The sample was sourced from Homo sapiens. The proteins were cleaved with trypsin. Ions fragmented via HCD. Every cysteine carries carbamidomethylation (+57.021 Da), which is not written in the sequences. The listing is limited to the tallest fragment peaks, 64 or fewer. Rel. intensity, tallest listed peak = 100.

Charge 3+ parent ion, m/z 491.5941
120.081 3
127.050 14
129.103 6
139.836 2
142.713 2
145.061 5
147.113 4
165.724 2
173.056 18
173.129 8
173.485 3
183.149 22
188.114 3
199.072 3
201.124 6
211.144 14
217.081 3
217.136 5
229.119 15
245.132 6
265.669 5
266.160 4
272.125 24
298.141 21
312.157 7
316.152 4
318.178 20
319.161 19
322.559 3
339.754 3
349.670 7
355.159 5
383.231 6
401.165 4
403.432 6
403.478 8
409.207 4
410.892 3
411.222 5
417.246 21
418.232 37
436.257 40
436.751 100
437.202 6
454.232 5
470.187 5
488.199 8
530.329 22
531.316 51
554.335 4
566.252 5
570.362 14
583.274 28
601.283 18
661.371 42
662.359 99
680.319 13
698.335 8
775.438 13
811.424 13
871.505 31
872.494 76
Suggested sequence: GDVESIPIMLVGN(+0.98)K 0.99
Share of listed intensity explained: 69%
Organism: Homo sapiens
Measured neutral mass: 1471.760 Da
Order taken from the database: G1-D2, G12-N13
Peaks accounted for:
| m/z | ion |
|---|---|
| 129.103 | y1-H2O+ |
| 145.061 | a2+ |
| 147.113 | y1+ |
| 173.056 | b2+ |
| 173.129 | SI-CO internal |
| 183.149 | IP-CO internal |
| 199.072 | ES-H2O internal |
| 201.124 | SI internal |
| 211.144 | IP internal |
| 217.081 | ES internal |
| 217.136 | IM-CO internal |
| 229.119 | VE internal |
| 245.132 | IM internal |
| 266.160 | y5++ |
| 272.125 | b3+ |
| 298.141 | VES-H2O internal |
| 316.152 | VES internal |
| 319.161 | y3+ |
| 401.165 | b4+ |
| 418.232 | y4+ |
| 436.751 | y8++ |
| 470.187 | b5-H2O+ |
| 488.199 | b5+ |
| 531.316 | y5+ |
| 554.335 | PIMLV internal |
| 583.274 | b6-H2O+ |
| 601.283 | b6+ |
| 662.359 | y6+ |
| 680.319 | b7-H2O+ |
| 698.335 | b7+ |
| 775.438 | y7+ |
| 811.424 | b8+ |
| 872.494 | y8+ |